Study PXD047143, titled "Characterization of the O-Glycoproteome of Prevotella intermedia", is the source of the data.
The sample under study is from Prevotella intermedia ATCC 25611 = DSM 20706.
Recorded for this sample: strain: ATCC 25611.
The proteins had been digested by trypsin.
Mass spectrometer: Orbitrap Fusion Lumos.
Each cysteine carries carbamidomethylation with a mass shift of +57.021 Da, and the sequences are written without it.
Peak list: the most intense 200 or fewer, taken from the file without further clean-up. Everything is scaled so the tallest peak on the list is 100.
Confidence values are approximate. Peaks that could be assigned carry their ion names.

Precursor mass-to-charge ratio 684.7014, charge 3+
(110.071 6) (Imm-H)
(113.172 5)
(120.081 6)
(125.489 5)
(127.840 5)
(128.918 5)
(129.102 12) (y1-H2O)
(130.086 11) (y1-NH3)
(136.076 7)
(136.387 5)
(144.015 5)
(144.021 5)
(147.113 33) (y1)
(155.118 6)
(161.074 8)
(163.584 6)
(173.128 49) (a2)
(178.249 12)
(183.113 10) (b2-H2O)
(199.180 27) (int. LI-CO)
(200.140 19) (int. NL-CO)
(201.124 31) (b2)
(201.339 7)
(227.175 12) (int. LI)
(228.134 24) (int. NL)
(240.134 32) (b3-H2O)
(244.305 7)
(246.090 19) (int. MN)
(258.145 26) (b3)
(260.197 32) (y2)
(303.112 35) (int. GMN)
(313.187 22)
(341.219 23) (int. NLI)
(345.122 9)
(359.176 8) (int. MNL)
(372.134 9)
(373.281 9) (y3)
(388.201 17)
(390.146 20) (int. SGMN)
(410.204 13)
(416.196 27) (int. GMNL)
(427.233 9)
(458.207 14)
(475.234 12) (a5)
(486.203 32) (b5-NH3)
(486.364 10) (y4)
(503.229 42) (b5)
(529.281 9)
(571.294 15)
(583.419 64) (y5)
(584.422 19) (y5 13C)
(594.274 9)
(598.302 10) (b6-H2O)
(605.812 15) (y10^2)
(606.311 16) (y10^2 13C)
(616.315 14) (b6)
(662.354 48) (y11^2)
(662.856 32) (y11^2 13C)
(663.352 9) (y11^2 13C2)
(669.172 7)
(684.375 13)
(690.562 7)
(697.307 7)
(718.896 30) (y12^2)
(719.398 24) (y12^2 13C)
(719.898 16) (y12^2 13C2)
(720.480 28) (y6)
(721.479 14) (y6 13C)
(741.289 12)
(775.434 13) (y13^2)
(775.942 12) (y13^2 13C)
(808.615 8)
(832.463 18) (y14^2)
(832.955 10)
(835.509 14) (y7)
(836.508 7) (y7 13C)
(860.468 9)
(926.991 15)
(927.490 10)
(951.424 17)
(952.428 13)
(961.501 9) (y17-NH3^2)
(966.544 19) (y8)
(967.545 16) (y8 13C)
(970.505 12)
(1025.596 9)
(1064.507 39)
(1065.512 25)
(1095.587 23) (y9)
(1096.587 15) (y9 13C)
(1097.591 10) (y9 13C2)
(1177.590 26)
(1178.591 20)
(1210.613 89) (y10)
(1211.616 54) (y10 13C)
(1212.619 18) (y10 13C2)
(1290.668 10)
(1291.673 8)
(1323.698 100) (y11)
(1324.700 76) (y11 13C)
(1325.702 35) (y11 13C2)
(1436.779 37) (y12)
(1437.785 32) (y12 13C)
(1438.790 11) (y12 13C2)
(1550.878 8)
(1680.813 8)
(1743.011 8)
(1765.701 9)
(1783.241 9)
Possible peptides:
  LSGMNLIIDEMDHPLIIK: 0.99
PTMs: none | Monoisotopic mass: 2051.0795 Da | Bonds covered: 16 of 17 | Precursor neutral mass: 2051.082 Da